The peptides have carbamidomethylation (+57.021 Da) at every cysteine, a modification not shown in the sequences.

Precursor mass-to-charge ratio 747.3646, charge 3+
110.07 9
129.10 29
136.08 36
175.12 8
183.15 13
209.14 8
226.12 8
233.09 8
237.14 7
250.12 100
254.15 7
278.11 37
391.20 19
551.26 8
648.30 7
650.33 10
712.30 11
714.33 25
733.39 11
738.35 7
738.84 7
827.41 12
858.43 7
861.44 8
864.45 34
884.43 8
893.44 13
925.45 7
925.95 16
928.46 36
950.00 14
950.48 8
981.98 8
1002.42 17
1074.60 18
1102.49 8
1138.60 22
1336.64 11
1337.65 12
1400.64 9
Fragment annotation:
175.12	y1 +R
551.26	y4 +QM[Oxidation]T
714.33	y5 +Y
827.41	y6 +I
928.46	y7 +T
1138.60	y9 +PI
1400.64	y11 +DM[Oxidation]
925.45	y15(2+)
981.98	y16(2+) +I
278.11	b2 +NY
391.20	b3 +I
1102.49	b9
650.33	y5-CH4SO
1074.60	y9-CH4SO
893.44	y15-CH4SO(2+)
648.30	b11-NH3(2+)
250.12	a2
136.08	imm. Y
Suggested sequence: NYIASYKDM[Oxidation]PITIYQM[Oxidation]TR (confidence 99%)
Mods: oxidation on M9 and oxidation on M16 | Formula: C99H154N24O31S2 | Monoisotopic mass: 2239.0653 Da | Matched intensity: 60% | Protein: Probable proline--tRNA ligase, mitochondrial (AIM10, P39965) | Species: Saccharomyces cerevisiae | Residues the ladder does not order: N1-Y2, A4-K7, D8-M9, P10-I11, Q15-T17

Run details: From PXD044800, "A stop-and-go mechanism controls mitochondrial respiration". The sample comes from Saccharomyces cerevisiae. The sample: material: mitochondria. Enzymatic digestion was performed using trypsin. Tandem mass spectra were obtained on Orbitrap Exploris 480.